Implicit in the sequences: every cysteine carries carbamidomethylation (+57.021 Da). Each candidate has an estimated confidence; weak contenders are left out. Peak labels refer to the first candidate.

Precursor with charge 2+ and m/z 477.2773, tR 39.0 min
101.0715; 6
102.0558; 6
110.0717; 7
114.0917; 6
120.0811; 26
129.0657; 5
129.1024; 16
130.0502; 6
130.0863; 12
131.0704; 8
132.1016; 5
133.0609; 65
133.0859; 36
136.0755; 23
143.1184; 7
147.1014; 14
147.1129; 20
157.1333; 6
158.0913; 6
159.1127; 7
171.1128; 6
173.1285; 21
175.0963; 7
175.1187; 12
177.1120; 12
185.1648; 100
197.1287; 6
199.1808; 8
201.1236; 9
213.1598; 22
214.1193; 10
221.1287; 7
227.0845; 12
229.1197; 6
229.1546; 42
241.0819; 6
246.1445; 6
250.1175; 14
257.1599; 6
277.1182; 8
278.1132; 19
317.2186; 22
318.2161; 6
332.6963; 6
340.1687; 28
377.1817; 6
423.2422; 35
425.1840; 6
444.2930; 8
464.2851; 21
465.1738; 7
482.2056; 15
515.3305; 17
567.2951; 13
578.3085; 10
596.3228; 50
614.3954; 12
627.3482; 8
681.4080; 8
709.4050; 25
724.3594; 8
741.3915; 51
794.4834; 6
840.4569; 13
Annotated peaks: immonium F (120.0811) | y1-H2O (129.1024) | y1-NH3 (130.0863) | immonium Y (136.0755) | y1 (147.1129) | a2 (185.1648) | b2 (213.1598) | y3 (317.2186) | int VNY (377.1817) | int NYF (425.1840) | y4 (464.2851) | int NYFG (482.2056) | y5 (627.3482) | y6-NH3 (724.3594) | y6 (741.3915) | y7 (840.4569)
Possible identities:
1) LVNYFGIK (high)
Backbone bonds with an ion: 6 of 7
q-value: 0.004
Observed mass: 952.540 Da

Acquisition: Proteolysis was carried out with trypsin. Mass spectrometer: Q Exactive HF. Fragmentation method: HCD.